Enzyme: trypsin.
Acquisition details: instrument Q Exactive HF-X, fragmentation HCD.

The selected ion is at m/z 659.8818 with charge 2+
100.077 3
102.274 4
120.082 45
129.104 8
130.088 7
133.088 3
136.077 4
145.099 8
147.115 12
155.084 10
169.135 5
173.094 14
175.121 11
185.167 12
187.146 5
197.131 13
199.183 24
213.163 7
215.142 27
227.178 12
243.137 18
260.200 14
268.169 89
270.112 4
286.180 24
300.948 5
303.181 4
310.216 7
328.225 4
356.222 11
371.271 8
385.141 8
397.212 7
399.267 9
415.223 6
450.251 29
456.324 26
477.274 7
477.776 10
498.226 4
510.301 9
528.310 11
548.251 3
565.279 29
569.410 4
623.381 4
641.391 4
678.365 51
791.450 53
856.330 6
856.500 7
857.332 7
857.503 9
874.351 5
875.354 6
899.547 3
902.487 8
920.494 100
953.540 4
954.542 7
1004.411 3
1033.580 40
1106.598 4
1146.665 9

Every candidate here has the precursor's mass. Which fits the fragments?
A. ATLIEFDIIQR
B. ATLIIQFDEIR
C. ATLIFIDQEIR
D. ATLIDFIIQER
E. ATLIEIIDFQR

E fits best.

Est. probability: 0.99
Assigned peaks: y1 175.121, y2 303.181, y3 450.251, y4 565.279, y5 678.365, y6 791.450, y7 920.494, y8 1033.580, y9 1146.665, b2 173.094, b3 286.180, b4 399.267, b5 528.310, b6 641.391, y4-NH3 548.251, y7-H2O 902.487, b2-H2O 155.084, b3-H2O 268.169, b5-H2O 510.301, b6-H2O 623.381, a2 145.099, a4 371.271, internal TL-CO 187.146, internal TL-H2O 197.131, internal LI-CO 199.183, internal TL 215.142, internal LI 227.178, internal IE 243.137, internal TLI-H2O 310.216, internal TLI 328.225, internal LIE 356.222, imm F 120.082